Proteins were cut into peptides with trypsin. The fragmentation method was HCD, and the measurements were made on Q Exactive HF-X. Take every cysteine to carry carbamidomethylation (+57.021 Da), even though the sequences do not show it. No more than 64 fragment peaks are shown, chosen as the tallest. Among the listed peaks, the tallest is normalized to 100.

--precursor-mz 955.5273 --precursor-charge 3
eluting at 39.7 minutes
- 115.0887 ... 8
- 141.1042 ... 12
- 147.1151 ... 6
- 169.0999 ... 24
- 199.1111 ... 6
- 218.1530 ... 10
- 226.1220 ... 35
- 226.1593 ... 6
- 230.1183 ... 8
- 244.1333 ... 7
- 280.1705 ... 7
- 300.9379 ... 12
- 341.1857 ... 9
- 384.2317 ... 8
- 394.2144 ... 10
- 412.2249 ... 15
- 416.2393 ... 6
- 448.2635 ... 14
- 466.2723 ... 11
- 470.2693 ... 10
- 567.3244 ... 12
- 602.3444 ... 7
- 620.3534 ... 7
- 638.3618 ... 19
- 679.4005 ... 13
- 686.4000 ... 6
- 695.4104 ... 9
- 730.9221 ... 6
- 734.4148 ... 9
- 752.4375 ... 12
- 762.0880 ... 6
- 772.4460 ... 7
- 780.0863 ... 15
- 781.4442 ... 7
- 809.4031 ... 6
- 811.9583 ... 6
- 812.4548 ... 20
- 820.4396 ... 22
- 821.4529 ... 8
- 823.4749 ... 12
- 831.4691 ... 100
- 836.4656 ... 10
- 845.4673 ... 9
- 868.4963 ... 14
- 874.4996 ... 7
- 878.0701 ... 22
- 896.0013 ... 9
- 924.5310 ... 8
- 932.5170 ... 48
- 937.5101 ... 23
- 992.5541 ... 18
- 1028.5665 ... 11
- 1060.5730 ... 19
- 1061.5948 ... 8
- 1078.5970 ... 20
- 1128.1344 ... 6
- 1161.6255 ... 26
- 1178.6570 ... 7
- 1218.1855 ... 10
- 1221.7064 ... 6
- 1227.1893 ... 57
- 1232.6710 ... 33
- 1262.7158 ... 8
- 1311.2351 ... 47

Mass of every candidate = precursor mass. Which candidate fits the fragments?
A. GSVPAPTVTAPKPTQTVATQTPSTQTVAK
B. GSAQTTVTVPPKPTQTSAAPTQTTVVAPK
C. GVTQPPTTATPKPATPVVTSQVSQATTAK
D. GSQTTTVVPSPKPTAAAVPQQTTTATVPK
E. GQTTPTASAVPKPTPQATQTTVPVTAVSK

Chosen: A (GSVPAPTVTAPKPTQTVATQTPSTQTVAK). In terms of matched b and y ions, the counts are 19 for A, 1 for B, 2 for C, 2 for D and 1 for E.

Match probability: 0.99
Fragment annotation: 141.1042 = internal-PA-CO | 147.1151 = y1 | 169.0999 = internal-PA | 199.1111 = internal-PT | 218.1530 = y2 | 226.1220 = b3-H2O | 226.1593 = internal-PK | 230.1183 = internal-TQ | 244.1333 = b3 | 341.1857 = b4 | 384.2317 = a5 | 394.2144 = b5-H2O | 412.2249 = b5 | 416.2393 = y8 2+ | 466.2723 = internal-PAPTV | 470.2693 = internal-PTVTA | 567.3244 = internal-PAPTVT | 602.3444 = b13 2+ | 734.4148 = y7 | 831.4691 = y8 | 932.5170 = y9 | 992.5541 = y19 2+ | 1060.5730 = y10 | 1078.5970 = y21 2+ | 1128.1344 = y22 2+ | 1161.6255 = y11 | 1178.6570 = y23 2+ | 1218.1855 = y24-H2O 2+ | 1227.1893 = y24 2+ | 1232.6710 = y12 | 1262.7158 = y25 2+ | 1311.2351 = y26 2+